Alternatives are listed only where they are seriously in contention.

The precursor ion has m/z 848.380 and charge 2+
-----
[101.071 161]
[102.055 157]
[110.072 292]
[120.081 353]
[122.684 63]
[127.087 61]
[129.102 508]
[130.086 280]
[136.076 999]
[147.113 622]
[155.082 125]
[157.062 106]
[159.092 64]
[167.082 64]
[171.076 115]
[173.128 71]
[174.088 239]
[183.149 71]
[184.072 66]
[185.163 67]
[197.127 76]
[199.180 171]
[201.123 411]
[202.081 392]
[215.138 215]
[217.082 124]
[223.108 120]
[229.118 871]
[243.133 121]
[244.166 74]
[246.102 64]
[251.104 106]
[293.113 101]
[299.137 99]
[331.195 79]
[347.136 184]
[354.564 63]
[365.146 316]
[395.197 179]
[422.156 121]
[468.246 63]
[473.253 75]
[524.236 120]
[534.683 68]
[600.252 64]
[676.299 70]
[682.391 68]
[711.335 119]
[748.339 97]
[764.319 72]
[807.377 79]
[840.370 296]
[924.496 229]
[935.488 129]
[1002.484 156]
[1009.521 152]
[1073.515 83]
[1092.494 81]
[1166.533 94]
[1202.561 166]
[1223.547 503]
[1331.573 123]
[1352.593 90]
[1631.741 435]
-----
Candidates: {"NSYEEALDHLETM(+15.99)K": "99%"}
Elemental formula: C71H110N18O28S; Monoisotopic mass: 1694.7458 Da; Share of listed intensity explained: 43%; Bonds covered: 8 of 13; Species: Danio rerio; Precursor neutral mass: 1694.745 Da; Residues the ladder does not order: N1-S2, L7-L10, T12-M13
Matched peaks:
-----
[101.071 161] [unknown]
[102.055 157] [immonium E]
[110.072 292] [immonium H]
[120.081 353] [unknown]
[122.684 63] [unknown]
[127.087 61] [unknown]
[129.102 508] [y1-H2O]
[130.086 280] [y1-NH3]
[136.076 999] [immonium Y]
[147.113 622] [y1]
[155.082 125] [unknown]
[157.062 106] [unknown]
[159.092 64] [unknown]
[167.082 64] [unknown]
[171.076 115] [unknown]
[173.128 71] [unknown]
[174.088 239] [a2]
[183.149 71] [unknown]
[184.072 66] [b2-H2O]
[185.163 67] [unknown]
[197.127 76] [unknown]
[199.180 171] [unknown]
[201.123 411] [unknown]
[202.081 392] [b2]
[215.138 215] [unknown]
[217.082 124] [unknown]
[223.108 120] [unknown]
[229.118 871] [unknown]
[243.133 121] [unknown]
[244.166 74] [unknown]
[246.102 64] [unknown]
[251.104 106] [unknown]
[293.113 101] [unknown]
[299.137 99] [unknown]
[331.195 79] [y3-CH4SO]
[347.136 184] [b3-H2O]
[354.564 63] [unknown]
[365.146 316] [b3]
[395.197 179] [y3]
[422.156 121] [internal YEE]
[468.246 63] [unknown]
[473.253 75] [unknown]
[524.236 120] [y4]
[534.683 68] [unknown]
[600.252 64] [unknown]
[676.299 70] [unknown]
[682.391 68] [unknown]
[711.335 119] [unknown]
[748.339 97] [unknown]
[764.319 72] [unknown]
[807.377 79] [unknown]
[840.370 296] [unknown]
[924.496 229] [unknown]
[935.488 129] [unknown]
[1002.484 156] [y8]
[1009.521 152] [y9-CH4SO]
[1073.515 83] [y9]
[1092.494 81] [unknown]
[1166.533 94] [unknown]
[1202.561 166] [y10]
[1223.547 503] [unknown]
[1331.573 123] [unknown]
[1352.593 90] [unknown]
[1631.741 435] [unknown]
-----

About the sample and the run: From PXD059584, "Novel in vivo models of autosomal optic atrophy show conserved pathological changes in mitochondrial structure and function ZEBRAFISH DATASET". The sample is from Danio rerio. Conditions of this sample: material: larval heads. Proteins were proteolysed with trypsin. The mass spectrometer used for acquisition was Q Exactive. The software merged each recognised isotope cluster into one peak at charge 1.